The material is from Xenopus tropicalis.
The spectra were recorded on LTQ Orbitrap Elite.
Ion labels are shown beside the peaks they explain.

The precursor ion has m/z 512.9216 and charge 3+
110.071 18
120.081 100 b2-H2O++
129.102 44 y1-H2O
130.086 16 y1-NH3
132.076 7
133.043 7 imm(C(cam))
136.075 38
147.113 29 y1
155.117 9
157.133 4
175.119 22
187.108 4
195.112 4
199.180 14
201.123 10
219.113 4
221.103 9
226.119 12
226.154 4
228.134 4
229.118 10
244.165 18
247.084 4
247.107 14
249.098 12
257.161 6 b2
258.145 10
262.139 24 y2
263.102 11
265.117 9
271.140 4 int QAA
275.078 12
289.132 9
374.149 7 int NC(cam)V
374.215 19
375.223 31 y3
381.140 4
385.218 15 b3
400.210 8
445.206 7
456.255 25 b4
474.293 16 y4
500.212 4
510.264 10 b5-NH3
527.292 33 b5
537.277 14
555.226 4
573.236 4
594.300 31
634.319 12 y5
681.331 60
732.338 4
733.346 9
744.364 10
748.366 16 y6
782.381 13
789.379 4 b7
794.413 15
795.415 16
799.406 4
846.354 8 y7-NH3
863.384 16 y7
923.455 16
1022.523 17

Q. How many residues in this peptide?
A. The peptide is 13 residues long.

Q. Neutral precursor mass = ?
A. 1535.743 Da, which is the difference m/z − 1.00728 multiplied by 3.

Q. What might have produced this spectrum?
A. KQQAAFDNC(cam)VLDK (0.99)

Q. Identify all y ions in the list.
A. y1, y2, y3, y4, y5, y6 and y7.

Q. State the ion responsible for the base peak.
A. Assignment for m/z 120.081: b2-H2O++, i.e. the first 2 residues (KQ), charge 2+ after loss of water.

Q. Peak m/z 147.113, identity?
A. Ion: y1. m/z: 147.113. Corresponds to the last residue (K), charge 1+.